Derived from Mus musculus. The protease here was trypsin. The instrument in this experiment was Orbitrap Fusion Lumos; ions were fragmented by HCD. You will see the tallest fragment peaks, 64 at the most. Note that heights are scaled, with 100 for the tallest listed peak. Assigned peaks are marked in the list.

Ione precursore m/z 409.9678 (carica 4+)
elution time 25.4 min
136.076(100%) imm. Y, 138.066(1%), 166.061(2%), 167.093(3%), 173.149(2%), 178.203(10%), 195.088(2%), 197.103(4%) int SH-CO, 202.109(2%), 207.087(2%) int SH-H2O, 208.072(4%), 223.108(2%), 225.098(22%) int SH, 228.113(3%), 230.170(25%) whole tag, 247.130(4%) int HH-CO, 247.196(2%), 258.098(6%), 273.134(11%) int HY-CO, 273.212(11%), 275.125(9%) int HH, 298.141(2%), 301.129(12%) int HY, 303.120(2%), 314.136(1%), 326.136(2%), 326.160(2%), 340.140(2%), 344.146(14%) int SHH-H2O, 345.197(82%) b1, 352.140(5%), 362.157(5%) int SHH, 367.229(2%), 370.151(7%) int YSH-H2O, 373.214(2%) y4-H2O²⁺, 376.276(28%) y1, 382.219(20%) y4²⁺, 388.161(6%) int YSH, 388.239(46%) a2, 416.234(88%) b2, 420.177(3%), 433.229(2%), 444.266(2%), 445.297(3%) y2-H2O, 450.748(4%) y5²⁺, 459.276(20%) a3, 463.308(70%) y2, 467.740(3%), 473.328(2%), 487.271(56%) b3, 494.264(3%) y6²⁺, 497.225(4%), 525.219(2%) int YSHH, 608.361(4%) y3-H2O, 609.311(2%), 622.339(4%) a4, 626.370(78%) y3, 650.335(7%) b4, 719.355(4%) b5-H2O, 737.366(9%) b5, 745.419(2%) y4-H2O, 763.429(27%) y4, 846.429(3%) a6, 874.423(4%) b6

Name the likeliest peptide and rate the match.
1. [TMT6plex]-DAAYSHHYSK[TMT6plex]: 99%

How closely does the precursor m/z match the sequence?
The error is +0.6 ppm relative to the theoretical m/z of 409.9676.